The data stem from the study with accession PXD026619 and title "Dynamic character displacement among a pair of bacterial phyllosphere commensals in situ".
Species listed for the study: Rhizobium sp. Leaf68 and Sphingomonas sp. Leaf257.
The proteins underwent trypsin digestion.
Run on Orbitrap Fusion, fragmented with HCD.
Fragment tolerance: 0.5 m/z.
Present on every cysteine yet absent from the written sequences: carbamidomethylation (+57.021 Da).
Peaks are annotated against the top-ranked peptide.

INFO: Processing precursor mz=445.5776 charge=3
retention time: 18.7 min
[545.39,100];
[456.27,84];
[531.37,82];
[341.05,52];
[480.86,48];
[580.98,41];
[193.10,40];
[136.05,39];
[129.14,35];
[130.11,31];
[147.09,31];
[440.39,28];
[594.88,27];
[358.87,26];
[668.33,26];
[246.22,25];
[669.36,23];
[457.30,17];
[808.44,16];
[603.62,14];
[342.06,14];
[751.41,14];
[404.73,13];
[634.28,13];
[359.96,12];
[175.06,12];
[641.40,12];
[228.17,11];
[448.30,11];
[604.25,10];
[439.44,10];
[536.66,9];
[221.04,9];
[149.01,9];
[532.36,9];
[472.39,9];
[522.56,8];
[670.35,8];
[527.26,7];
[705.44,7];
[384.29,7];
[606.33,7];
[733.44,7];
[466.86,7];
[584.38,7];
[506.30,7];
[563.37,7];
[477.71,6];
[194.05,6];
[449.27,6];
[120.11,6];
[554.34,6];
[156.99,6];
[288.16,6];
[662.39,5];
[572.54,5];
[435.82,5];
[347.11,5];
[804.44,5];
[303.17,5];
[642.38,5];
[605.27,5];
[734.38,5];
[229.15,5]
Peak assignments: a(1)+ or y(1)-H2O+ 129.14, immonium Y 136.05, y(1)+ 147.09, b(2)+ 228.17, y(2)+ 246.22, y(7)++ 404.73, y(8)++ 440.39, b(4)+ 456.27, b(4)+ M+1 457.30, b(9)++ 480.86, b(5)+ 527.26, y(4)+ 531.37, y(4)+ M+1 532.36, b(10)++ 545.39, y(10)++ 554.34, b(6)+ 584.38, b(11)++ 594.88, b(7)+ 641.40, b(7)+ M+1 642.38, y(6)-H2O+ 733.44, y(6)+ 751.41, b(8)+ 804.44, y(7)+ 808.44
Best hit: RAIDAGGYREVK
Probability correct: 99%
Other candidates: n/a
Formula: C57H95N19O18 | Monoisotopic mass: 1333.7102 Da | Error: +0.5 ppm | Share of listed intensity explained: 55% | Bond coverage: 9 of 11 | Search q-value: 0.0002 | Protein: Threonine--tRNA ligase (thrS, A0ABU5LLU4) | Position in protein: 293-304 | Stretches of unproven order: R1-A2, I3-D4